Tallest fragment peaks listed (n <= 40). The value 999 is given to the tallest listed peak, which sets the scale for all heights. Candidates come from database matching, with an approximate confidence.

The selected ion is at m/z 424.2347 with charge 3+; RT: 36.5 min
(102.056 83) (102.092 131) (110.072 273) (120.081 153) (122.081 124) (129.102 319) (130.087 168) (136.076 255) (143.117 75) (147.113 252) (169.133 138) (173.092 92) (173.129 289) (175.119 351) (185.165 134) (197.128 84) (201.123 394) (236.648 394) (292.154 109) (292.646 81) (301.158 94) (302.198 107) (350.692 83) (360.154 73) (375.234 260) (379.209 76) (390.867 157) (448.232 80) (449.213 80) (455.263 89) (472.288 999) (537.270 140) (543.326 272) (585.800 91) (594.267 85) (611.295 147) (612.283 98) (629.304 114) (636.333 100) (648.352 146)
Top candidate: QIHSYVAPSLR (99%)
Modified residues: none
Error: -0.5 ppm
Bond coverage: 6 of 10
Species: Ectocarpus siliculosus
Order taken from the database: Q1-H3, S4-Y5, S9-L10
Annotation: immonium H (110.072), immonium Y (136.076), internal-SL-CO (173.129), y1 (175.119), internal-SL (201.123), y4(2+) (236.648), y3 (375.234), b3 (379.209), b4-H2O (448.232), b4-NH3 (449.213), y4-NH3 (455.263), y4 (472.288), y5 (543.326), b5-H2O (611.295), b5-NH3 (612.283), b5 (629.304)

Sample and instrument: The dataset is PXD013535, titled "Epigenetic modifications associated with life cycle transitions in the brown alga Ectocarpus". Species sampled: Ectocarpus siliculosus. Sample conditions: strain: Ec32; material: histones from isolated nuclei; extract: acid-extracted histones, SDS-PAGE gel band, protease digest. The digesting enzyme was trypsin. Acquired on Q Exactive HF-X with HCD.